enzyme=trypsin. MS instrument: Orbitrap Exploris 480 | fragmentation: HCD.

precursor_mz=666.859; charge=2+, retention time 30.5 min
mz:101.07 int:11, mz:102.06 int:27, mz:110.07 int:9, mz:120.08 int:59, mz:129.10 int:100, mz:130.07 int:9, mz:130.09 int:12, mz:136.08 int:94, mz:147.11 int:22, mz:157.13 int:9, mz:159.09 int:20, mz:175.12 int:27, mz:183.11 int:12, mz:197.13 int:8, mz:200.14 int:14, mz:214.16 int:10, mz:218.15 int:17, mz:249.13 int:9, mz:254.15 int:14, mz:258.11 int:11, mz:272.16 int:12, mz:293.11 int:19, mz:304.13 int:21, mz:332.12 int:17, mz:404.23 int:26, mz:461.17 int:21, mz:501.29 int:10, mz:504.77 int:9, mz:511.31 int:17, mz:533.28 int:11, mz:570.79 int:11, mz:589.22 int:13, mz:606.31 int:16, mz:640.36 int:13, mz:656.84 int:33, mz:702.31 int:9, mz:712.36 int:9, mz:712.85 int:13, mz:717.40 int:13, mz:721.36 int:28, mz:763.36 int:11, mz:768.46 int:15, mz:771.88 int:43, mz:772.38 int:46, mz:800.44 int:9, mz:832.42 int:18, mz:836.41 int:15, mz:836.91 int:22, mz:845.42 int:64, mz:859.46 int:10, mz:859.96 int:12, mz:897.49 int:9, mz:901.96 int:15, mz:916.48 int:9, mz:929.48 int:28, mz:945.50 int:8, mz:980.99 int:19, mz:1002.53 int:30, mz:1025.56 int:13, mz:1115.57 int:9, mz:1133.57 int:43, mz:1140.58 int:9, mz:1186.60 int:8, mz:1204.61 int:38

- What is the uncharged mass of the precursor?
  Neutral mass: 1331.703 Da; formula: (m/z − 1.00728) × 2.

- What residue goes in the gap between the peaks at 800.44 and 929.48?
  Taking the difference yields 129.04, in agreement with glutamate (E), residue mass 129.04.

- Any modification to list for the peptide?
  None to report.

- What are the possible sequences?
  1. KAMGLDALEWAK: 99%

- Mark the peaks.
  imm E = 102.06, y1-H2O = 129.10, y1-NH3 = 130.09, y1 = 147.11, imm W = 159.09, b2-NH3 = 183.11, b2 = 200.14, y2 = 218.15, y3 = 404.23, b5 = 501.29, y4 = 533.28, y6 = 717.40, b8 = 800.44, y7 = 832.42, b9 = 929.48, y9 = 1002.53, b10 = 1115.57, y10 = 1133.57, b11 = 1186.60, y11 = 1204.61